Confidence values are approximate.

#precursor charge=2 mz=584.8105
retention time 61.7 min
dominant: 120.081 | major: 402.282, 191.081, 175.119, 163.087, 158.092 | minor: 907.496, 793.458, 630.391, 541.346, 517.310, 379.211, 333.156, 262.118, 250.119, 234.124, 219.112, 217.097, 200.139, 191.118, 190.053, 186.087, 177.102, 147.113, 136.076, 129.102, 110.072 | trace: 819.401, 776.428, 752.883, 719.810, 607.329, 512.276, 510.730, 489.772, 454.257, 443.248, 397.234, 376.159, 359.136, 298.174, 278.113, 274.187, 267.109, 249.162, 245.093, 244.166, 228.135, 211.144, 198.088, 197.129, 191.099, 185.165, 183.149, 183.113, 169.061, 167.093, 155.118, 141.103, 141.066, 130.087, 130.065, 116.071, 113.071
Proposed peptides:
- (carb)-FANYIDKVR - strong, 85%
Modifications: carbamylation on the N-terminus; Formula: C53H81N15O15; Monoisotopic mass: 1167.6037 Da; Matched intensity: 66%; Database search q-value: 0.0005; Protein's organism: Homo sapiens; Observed mass: 1167.606 Da
Interpreted peaks: F immonium 120.081 | Y immonium 136.076 | y1-NH3 158.092 | a1 163.087 | y1 175.119 | int. AN 186.087 | b1 191.081 | a2 234.124 | int. NY-CO 250.119 | b2 262.118 | y2 274.187 | int. NY 278.113 | b3-NH3 359.136 | b3 376.159 | y6(2+) 397.234 | y3 402.282 | y7(2+) 454.257 | y8(2+) 489.772 | y4 517.310 | y5 630.391 | y6-NH3 776.428 | y6 793.458 | y7 907.496

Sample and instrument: The sample was sourced from Homo sapiens. Conditions of this sample: strain: HEK293T; material: cells; genotype: control shRNA; extract: anti-FLAG immunoprecipitation. The peptides result from digestion with trypsin. The instrument in this experiment was Q Exactive; ions were fragmented by HCD.